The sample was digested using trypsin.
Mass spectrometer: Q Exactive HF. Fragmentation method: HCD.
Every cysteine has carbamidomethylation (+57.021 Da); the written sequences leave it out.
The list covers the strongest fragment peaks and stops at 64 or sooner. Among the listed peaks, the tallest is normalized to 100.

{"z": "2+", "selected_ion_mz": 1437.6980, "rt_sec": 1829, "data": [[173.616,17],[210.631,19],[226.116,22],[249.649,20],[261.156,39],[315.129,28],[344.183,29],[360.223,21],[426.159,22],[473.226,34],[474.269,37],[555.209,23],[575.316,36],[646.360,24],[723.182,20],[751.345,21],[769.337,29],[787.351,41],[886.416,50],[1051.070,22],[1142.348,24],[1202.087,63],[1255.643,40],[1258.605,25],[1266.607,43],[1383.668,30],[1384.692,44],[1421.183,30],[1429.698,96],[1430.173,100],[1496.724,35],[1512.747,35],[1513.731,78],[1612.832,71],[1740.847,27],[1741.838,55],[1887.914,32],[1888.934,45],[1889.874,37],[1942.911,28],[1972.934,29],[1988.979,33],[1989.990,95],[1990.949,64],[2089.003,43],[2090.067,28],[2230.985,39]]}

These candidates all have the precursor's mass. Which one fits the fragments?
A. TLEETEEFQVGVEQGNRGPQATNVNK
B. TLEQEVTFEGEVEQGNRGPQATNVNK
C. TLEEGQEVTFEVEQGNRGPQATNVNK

C, TLEEGQEVTFEVEQGNRGPQATNVNK. The b and y ion matches total 9 for A, 10 for B and 14 for C.

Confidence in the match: 98%
Annotated peaks: 261.156 [y2], 315.129 [int EGQ], 344.183 [b3], 360.223 [y3], 473.226 [b4], 474.269 [y4], 575.316 [y5], 646.360 [y6], 769.337 [b7-H2O], 787.351 [b7], 886.416 [b8], 1255.643 [y12], 1512.747 [y14], 1740.847 [y16], 1741.838 [y16 13C], 1887.914 [y17], 1988.979 [y18]